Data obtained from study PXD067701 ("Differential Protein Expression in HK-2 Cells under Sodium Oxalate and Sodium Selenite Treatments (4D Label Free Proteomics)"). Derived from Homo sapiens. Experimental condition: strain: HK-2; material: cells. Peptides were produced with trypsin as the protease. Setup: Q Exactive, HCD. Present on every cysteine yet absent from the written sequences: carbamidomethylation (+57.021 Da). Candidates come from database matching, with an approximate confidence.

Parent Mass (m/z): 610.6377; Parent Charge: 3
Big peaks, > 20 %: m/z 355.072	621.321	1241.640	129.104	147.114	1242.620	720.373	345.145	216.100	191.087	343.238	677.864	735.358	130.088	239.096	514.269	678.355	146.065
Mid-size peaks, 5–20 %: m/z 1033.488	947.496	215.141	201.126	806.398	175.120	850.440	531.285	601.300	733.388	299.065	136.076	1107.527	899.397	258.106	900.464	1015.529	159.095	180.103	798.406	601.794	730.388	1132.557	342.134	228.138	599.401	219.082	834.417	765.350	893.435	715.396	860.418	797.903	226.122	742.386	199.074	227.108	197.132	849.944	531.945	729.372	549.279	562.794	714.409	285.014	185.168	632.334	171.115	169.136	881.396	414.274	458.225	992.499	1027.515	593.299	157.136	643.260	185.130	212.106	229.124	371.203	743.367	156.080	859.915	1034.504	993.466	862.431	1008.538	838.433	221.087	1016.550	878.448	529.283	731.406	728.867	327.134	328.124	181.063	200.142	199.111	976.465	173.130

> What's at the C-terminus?
Lysine (K).

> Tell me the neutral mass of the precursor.
Evaluating 3 × (m/z − 1.00728) gives 1828.891 Da.

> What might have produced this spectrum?
MSQELPEDWDKQPVK (0.99)

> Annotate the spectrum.
129.104 (y1-18); 130.088 (y1-17); 147.114 (y1); 159.095 (imm W); 191.087 (a2); 219.082 (b2); 327.134 (internal-SQE-18); 342.134 (internal-PED); 343.238 (y3); 345.145 (internal-SQE); 599.401 (y5); 621.321 (y10(2+)); 677.864 (y11(2+)); 714.409 (y6); 733.388 (y12-18(2+)); 742.386 (y12(2+)); 797.903 (y13-17(2+)); 798.406 (y13-17(2+) isotope); 806.398 (y13(2+)); 849.944 (y14(2+)); 850.440 (y14(2+) isotope); 1015.529 (y8); 1241.640 (y10)

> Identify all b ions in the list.
b2.

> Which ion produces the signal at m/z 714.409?
mz=714.409; ion=y6; description=the last 6 residues (DKQPVK), charge 1+

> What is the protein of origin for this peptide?
Protein disulfide-isomerase (P4HB, P07237), residues 356 to 370.